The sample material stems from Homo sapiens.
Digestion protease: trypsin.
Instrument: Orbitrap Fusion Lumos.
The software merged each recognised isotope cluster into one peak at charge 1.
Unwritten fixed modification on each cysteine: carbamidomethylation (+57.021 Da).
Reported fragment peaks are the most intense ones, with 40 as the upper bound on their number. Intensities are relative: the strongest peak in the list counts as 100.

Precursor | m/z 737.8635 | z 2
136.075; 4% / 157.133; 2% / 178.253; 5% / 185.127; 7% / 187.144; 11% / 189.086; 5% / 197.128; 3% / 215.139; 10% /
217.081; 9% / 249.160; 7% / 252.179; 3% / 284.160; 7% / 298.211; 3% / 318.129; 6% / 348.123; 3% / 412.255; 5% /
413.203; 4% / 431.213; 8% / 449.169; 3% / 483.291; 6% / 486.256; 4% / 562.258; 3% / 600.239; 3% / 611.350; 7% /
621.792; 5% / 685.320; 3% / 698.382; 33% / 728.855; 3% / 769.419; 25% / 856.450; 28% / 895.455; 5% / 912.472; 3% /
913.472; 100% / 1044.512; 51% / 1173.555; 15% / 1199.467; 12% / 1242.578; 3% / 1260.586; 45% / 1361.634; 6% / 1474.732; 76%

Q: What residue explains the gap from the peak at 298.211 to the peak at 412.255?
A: The spacing of 114.044 matches asparagine (N), whose residue mass is 114.043.

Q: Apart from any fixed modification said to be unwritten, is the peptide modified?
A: Yes, the peptide bears a heavy SILAC label on R14.

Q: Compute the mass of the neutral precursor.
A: By the relation M = (m/z − 1.00728) × 2, M is 1473.712 Da.

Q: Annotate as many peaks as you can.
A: 185.13 (y1 +R(+10)) | 298.21 (y2 +I) | 412.26 (y3 +N) | 483.29 (y4 +A) | 611.35 (y5 +Q) | 698.38 (y6 +S) | 769.42 (y7 +A) | 856.45 (y8 +S) | 913.47 (y9 +G) | 1044.51 (y10 +M) | 1173.56 (y11 +E) | 1260.59 (y12 +S) | 1361.63 (y13 +T) | 215.14 (b2 +IT) | 431.21 (b4 +SE) | 562.26 (b5 +M) | 895.46 (y9-H2O) | 1242.58 (y12-H2O) | 621.79 (y12-H2O 2+) | 197.13 (b2-H2O) | 284.16 (b3-H2O) | 413.20 (b4-H2O) | 187.14 (a2) | 728.86 (prec-H2O 2+) | 189.09 (internal-TS) | 217.08 (internal-SE) | 318.13 (internal-TSE) | 348.12 (internal-SEM) | 449.17 (internal-TSEM)

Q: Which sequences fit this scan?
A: ITSEMGSASQANIR(+10) (99%)

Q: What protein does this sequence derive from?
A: HEAT repeat-containing protein 1 (HEATR1, Q9H583), residues 1792 to 1805.

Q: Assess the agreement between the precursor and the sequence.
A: m/z calculated: 737.8633. Resulting error: +0.2 ppm.